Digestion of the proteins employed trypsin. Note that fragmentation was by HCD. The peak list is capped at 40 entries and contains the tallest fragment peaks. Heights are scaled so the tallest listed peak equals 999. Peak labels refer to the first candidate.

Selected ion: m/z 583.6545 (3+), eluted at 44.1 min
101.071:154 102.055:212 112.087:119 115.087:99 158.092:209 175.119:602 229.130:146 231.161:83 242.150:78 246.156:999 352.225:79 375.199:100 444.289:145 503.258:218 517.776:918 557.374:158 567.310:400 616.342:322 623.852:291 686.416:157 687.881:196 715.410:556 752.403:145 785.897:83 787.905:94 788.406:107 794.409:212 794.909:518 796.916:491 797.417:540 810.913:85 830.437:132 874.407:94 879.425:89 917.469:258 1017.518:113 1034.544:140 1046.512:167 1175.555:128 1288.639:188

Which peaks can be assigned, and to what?
175.12 y1; 246.16 y2; 375.20 y3; 503.26 y4; 616.34 y5; 715.41 y6; 830.44 y7; 917.47 y8; 1046.51 y9; 1175.56 y10; 1288.64 y11; 231.16 b1²⁺; 352.23 b3²⁺; 1034.54 b6; 517.78 b6²⁺; 567.31 b7²⁺; 623.85 b8²⁺; 687.88 b9²⁺; 752.40 b10²⁺; 158.09 y1-NH3; 229.13 y2-NH3; 557.37 b2-NH3; 686.42 b3-NH3; 1017.52 b6-NH3; 242.15 LQ internal; 101.07 imm Q; 102.06 imm E; 112.09 imm R-NH3

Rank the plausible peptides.
(+304.21)-RLEESDVLQEAR
Estimated probability: 99%